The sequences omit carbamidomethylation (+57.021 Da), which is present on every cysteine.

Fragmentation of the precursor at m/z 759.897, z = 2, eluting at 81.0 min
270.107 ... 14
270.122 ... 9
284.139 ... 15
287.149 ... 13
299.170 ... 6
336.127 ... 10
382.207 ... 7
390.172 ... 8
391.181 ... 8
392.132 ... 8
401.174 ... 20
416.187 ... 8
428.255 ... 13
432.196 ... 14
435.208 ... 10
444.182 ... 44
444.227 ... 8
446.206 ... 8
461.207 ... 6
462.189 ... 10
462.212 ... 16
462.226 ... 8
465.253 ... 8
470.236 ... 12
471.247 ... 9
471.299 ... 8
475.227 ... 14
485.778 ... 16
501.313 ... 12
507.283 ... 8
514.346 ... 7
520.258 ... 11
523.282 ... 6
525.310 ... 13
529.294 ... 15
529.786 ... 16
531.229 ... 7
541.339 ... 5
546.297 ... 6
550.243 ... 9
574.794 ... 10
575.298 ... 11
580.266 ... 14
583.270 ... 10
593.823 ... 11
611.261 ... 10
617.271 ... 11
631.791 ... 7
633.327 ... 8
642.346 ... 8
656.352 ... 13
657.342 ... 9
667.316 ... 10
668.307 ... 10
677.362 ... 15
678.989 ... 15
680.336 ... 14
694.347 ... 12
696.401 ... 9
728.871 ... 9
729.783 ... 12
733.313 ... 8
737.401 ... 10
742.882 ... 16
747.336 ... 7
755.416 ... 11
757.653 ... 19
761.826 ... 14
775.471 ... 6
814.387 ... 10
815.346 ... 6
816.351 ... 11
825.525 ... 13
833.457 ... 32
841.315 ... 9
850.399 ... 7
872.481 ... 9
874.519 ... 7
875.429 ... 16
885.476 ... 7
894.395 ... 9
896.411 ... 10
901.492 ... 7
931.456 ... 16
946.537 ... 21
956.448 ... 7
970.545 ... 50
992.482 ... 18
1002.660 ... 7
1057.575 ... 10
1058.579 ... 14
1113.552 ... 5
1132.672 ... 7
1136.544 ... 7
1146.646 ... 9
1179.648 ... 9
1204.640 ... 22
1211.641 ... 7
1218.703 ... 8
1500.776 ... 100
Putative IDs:
#1 QWFSPWVSQVVR 90%
Elemental formula: C73H103N19O17
Monoisotopic mass: 1517.7779 Da
Matched intensity: 16%
Backbone bonds with an ion: 5 of 11
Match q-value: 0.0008
Order not fixed by the main ion series: Q1-W2, P5-V7, Q9-R12
Peak labels: 970.545 (y8), 1204.640 (y10), 462.212 (b3), 485.778 (y8(2+)), 931.456 (b7), 529.294 (y9(2+)), 287.149 (a2), 501.313 (y4), 593.823 (y10-H2O(2+)), 1057.575 (y9), 531.229 (b4-H2O), 815.346 (b6-NH3)

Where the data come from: The digesting enzyme was trypsin. Run on timsTOF Pro.